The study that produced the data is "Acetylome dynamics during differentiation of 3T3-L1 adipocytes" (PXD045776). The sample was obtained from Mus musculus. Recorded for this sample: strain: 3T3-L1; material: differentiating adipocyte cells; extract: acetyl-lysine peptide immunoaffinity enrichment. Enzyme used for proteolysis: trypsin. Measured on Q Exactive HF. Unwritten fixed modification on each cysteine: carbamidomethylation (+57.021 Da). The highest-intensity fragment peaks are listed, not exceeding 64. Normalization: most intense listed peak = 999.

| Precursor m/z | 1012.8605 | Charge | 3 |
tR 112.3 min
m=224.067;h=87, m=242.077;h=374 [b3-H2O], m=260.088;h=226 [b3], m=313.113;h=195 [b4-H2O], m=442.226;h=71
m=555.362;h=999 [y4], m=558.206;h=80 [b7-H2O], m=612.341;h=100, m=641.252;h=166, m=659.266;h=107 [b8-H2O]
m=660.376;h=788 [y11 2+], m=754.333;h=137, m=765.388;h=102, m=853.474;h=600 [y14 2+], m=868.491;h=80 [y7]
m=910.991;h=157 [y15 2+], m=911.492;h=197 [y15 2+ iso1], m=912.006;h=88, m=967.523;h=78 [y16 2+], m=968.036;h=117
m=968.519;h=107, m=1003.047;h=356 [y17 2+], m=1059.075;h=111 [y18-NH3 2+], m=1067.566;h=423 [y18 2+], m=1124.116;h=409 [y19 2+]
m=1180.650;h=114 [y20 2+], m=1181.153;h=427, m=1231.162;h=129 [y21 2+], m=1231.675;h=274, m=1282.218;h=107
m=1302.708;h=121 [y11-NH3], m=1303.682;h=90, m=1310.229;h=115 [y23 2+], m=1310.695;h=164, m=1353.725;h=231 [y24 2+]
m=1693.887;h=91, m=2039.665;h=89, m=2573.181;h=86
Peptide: DGSASGTTLLEALDCILPPTRPTDK[Acetyl]PLR
P(correct): 0.99
Modified residues: acetylation on K25; Formula: C130H218N36O45S; Monoisotopic mass: 3035.5598 Da; Share of listed intensity explained: 72%; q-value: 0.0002; Protein match: Elongation factor 1-alpha 1 (Eef1a1, P10126); Location: 220-247; Observed mass: 3035.560 Da